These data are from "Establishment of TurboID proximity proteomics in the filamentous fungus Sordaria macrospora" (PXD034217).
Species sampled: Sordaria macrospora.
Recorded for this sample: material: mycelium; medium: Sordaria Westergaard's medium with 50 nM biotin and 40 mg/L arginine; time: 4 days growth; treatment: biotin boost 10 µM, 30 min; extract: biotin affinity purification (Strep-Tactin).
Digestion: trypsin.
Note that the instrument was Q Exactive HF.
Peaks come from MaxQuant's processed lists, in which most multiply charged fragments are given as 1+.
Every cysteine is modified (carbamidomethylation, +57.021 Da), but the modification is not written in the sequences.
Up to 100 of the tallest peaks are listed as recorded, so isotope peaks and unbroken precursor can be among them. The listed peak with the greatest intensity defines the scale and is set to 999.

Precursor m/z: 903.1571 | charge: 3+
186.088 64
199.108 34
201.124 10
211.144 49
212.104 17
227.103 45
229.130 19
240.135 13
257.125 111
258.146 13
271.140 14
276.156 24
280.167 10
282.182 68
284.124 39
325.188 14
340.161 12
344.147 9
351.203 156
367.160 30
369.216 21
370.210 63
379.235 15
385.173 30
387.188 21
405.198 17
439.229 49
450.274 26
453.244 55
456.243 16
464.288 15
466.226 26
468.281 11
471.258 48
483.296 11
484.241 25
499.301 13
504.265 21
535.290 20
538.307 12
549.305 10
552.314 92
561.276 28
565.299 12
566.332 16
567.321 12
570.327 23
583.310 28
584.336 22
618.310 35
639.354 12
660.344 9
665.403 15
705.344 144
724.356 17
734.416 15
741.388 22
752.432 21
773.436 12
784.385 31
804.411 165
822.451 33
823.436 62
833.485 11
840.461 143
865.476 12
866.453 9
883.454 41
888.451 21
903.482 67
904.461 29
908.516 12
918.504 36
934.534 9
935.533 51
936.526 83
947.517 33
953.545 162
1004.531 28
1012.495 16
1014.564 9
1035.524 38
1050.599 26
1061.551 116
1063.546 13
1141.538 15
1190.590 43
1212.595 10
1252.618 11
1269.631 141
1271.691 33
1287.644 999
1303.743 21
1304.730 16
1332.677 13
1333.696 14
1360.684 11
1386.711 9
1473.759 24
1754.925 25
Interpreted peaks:
276.156  y2 +EK
405.198  y3 +E
504.265  y4 +V
618.310  y5 +N
705.344  y6 +S
804.411  y7 +V
1004.531  y9 +TV
1061.551  y10 +G
1190.590  y11 +E
1287.644  y12 +P
1386.711  y13 +V
1473.759  y14 +S
1754.925  y17 +PLA
186.088  b2 +NA
257.125  b3 +A
370.210  b4 +L
471.258  b5 +T
570.327  b6 +V
741.388  b8 +GN
840.461  b9 +V
953.545  b10 +L
1050.599  b11 +P
258.146  y2-H2O
387.188  y3-H2O
1269.631  y12-H2O
453.244  b5-H2O
552.314  b6-H2O
822.451  b9-H2O
823.436  b9-NH3
935.533  b10-H2O
936.526  b10-NH3
1303.743  b14-H2O
1304.730  b14-NH3
229.130  a3
199.108  int PE-CO
201.124  int TV
211.144  int LP
227.103  int PE
271.140  int VGN
282.182  int PLA
284.124  int PEG
369.216  int PLAS
385.173  int PEGT
468.281  int PLASV
484.241  int PEGTV
583.310  int PEGTVV
Candidate: NAALTVGNVLPLASVPEGTVVSNVEEK (prob. 99%)
Molecular formula: C118H199N31O41 | Matched intensity: 74% | Bonds covered: 21 of 26 | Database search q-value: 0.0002 | From protein: 60S ribosomal protein L2 (SMACR_08848, A0A8S8ZX45) | Position in protein: 93-119 | Measured neutral mass: 2706.449 Da | Residues whose order the peaks leave open: N1-A2, G7-N8, L12-A13, T19-V20, E26-K27